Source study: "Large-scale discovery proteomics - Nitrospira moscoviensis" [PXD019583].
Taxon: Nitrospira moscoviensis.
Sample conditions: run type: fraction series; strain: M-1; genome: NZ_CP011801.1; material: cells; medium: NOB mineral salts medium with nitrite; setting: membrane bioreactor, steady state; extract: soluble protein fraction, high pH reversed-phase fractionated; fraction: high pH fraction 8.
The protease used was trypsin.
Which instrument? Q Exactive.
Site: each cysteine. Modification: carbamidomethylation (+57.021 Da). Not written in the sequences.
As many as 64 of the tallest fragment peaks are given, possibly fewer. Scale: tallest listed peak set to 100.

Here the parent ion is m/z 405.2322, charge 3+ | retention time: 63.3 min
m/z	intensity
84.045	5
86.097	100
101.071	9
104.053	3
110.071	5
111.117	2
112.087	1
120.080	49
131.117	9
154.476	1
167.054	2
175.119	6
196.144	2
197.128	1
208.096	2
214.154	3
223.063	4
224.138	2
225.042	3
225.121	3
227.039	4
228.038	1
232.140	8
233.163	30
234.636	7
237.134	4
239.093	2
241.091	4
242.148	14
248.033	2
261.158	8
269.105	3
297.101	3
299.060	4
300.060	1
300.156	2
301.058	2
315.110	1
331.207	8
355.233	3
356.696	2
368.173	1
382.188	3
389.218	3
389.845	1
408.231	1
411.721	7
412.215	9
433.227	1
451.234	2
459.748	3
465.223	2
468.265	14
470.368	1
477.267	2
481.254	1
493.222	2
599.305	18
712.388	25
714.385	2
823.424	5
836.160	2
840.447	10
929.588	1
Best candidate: IFLQLMHVGR, high
Chemical formula: C56H92N16O12S
Bonds covered: 8 of 9
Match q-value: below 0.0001
Protein: N-ethylmaleimide reductase (nemA, A0A0K2G676)
Position in protein: 97-106
Measured neutral mass: 1212.675 Da
Residues the ladder does not order: I1-F2
Fragment ions:
- 175.119: y(1)
- 232.140: y(2)
- 331.207: y(3)
- 468.265: y(4)
- 234.636: y(4)++
- 599.305: y(5)
- 300.156: y(5)++
- 712.388: y(6)
- 356.696: y(6)++
- 840.447: y(7)
- 477.267: y(8)++
- 261.158: b(2)
- 451.234: y(4)-NH3
- 823.424: y(7)-NH3
- 412.215: y(7)-NH3++
- 233.163: a(2)
- 214.154: int LQ-CO
- 237.134: int HV
- 242.148: int LQ
- 269.105: int MH
- 355.233: int LQL
- 368.173: int MHV
- 382.188: int LMH
- 389.218: int FLQ
- 481.254: int LMHV
- 84.045: Q-NH3 immonium
- 86.097: L/I immonium
- 101.071: Q immonium
- 104.053: M immonium
- 110.071: H immonium
- 112.087: R-NH3 immonium
- 120.080: F immonium